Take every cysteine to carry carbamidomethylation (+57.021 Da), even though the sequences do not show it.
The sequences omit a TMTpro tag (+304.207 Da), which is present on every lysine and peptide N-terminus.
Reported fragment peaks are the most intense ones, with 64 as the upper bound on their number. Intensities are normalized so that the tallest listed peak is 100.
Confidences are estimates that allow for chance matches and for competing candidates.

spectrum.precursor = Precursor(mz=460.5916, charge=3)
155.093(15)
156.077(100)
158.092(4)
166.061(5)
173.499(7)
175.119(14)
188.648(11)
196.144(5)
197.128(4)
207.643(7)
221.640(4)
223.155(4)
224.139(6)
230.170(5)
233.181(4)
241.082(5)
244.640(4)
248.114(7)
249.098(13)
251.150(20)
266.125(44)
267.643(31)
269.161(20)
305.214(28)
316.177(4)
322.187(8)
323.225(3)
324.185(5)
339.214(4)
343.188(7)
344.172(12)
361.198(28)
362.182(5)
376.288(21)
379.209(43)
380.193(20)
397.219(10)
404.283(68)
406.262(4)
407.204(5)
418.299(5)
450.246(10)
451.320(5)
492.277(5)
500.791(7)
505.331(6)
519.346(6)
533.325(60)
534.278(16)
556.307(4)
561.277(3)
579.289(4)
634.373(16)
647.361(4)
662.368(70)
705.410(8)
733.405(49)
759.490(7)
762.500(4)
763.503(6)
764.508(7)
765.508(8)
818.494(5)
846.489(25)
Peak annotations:
158.09 → y1-NH3
175.12 → y1
305.21 → cleaved tag
324.19 → y5^2
505.33 → a2
533.33 → b2
634.37 → a3
647.36 → y5
662.37 → b3
705.41 → a4
733.41 → b4
818.49 → a5
846.49 → b5
Top hit: DLEALMLDR (confidence 0.70)
Measured neutral mass: 1378.753 Da

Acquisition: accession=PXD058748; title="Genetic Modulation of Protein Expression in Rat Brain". This sample is of Rattus norvegicus origin. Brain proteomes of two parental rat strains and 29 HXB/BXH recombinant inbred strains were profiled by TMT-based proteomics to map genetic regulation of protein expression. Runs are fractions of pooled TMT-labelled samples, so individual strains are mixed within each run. Experimental condition: material: whole brain. Proteins were proteolysed with trypsin. Which instrument and fragmentation? Orbitrap Fusion and HCD.